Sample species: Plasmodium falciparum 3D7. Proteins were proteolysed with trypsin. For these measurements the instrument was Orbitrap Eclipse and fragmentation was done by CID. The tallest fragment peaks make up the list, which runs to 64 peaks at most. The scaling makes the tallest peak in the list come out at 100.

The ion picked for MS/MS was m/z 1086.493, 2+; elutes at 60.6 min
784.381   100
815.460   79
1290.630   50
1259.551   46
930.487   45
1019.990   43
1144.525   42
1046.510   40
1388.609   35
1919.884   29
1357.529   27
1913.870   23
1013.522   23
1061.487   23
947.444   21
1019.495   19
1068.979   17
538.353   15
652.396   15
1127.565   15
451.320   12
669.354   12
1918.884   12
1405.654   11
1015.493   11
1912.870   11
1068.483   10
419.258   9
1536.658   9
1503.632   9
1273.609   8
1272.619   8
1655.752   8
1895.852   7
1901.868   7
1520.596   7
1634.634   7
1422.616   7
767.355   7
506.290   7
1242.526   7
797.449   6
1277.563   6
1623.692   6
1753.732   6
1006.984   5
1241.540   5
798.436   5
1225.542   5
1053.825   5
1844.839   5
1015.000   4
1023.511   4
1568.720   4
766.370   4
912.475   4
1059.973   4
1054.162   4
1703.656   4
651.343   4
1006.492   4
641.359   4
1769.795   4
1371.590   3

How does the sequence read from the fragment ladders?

The 2+ precursor at m/z 1086.493 corresponds to a neutral mass of 2170.971 Da.

The y-ion series, read from the C-terminus, with a start of 19.018 (water plus a proton):
y1 451.320: +432.302 = K(+304.21)
y2 538.353: +87.033 = S
y3 652.396: +114.043 = N
y4 815.460: +163.064 = Y
y5 930.487: +115.027 = D
y ion 1225.542: +295.055 = a gap, not read here
y ion 1388.609: +163.067 = Y
y ion 1503.632: +115.023 = D
y ion 1753.732: +250.100 = a gap consistent with S + Y
Gap from the last y ion to MH+: 418.25 = N with the terminal +304.21

b ladder as read from the N-terminus, with a proton (1.007) as the base:
b1 419.258: +418.251 = N with the terminal +304.21
b2 506.290: +87.032 = S
b3 669.354: +163.064 = Y
b4 784.381: +115.027 = D
b5 947.444: +163.063 = Y
b6 1061.487: +114.043 = N
b ion 1357.529: +296.042 = a gap, not read here
b ion 1520.596: +163.067 = Y
b ion 1634.634: +114.038 = N
The last b ion falls 519.33 short of MH+ minus water, which corresponds to a gap consistent with K(+304.21) + S

The complement of y 930.487 lies 181.01 from b 1061.487: T(+79.97)

We match the spectrum to (+304.21)-NSYDYNT(+79.97)DYNSK(+304.21), calculated mass 2170.971 Da.

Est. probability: 99%
Identified fragments:
- 419.26: b1
- 451.32: y1
- 506.29: b2
- 538.35: y2
- 641.36: a3
- 651.34: b3-H2O
- 652.40: y3
- 669.35: b3
- 766.37: b4-H2O
- 767.36: b4-NH3
- 784.38: b4
- 797.45: y4-H2O
- 798.44: y4-NH3
- 815.46: y4
- 912.48: y5-H2O
- 930.49: y5
- 947.44: b5
- 1013.52: y6-H3PO4
- 1061.49: b6
- 1127.57: y7-H3PO4
- 1144.53: b7-H3PO4
- 1225.54: y7
- 1259.55: b8-H3PO4
- 1290.63: y8-H3PO4
- 1357.53: b8
- 1371.59: y8-NH3
- 1388.61: y8
- 1405.65: y9-H3PO4
- 1422.62: b9-H3PO4
- 1503.63: y9
- 1520.60: b9
- 1536.66: b10-H3PO4
- 1568.72: y10-H3PO4
- 1623.69: b11-H3PO4
- 1634.63: b10
- 1655.75: y11-H3PO4
- 1703.66: b11-H2O
- 1753.73: y11